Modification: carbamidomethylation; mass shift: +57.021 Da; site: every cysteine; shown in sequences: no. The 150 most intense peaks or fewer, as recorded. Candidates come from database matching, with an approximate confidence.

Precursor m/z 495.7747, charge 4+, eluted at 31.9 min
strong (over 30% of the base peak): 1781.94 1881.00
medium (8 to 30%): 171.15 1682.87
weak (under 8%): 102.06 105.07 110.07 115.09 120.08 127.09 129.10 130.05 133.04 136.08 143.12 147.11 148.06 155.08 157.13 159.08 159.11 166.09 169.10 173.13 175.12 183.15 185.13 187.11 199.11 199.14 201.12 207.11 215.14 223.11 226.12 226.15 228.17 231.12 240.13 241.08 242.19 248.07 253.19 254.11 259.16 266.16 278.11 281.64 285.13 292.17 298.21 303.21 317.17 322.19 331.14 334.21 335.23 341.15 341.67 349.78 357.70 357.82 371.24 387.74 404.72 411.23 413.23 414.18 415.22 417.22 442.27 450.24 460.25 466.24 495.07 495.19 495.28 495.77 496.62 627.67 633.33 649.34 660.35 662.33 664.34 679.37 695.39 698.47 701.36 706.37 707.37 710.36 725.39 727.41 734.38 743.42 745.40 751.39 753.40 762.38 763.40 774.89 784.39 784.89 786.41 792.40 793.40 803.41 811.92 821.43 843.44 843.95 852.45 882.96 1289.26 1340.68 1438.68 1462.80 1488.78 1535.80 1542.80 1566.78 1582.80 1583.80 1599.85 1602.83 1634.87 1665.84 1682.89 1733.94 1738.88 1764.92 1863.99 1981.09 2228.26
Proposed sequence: VVVVKDRETQRSRGFGF
How sure: fairly confident
Mods: none
Elemental formula: C87H142N28O25
Bonds covered: 7 of 16
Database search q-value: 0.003
Measured neutral mass: 1979.070 Da
Annotated peaks:
immonium E	102.06
immonium F	120.08
y1	166.09
a2	171.15
b2	199.14
y2	223.11
int(VK)	228.17
b3	298.21
int(VVKD)	442.27
y16^3	627.67
y11-17^2	662.33
y13^2	792.40
y15-17^2	882.96
y11	1340.68
y12-17	1438.68
y13-17	1566.78
y14-17	1665.84
y14	1682.87
y15-17	1764.92
y15	1781.94
y16-17	1863.99
y16	1881.00

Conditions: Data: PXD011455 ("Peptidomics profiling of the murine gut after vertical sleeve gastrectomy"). The sample under study is from Mus musculus. Experimental condition: extract: 80% acetonitrile supernatant, HLB solid phase extraction, reduced and alkylated peptides. No protease was used to prepare these peptides. The instrument was Q Exactive.